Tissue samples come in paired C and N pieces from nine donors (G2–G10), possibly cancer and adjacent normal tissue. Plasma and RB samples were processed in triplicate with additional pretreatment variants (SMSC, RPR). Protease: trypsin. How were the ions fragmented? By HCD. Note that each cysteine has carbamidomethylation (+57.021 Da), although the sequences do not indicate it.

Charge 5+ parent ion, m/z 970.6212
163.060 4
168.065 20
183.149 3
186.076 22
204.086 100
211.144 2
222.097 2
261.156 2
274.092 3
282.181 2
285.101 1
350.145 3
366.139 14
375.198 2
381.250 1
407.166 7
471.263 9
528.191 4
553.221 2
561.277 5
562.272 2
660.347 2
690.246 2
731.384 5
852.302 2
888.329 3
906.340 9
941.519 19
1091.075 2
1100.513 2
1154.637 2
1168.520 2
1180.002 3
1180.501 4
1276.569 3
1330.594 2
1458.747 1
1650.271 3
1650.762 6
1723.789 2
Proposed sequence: no peptide assigned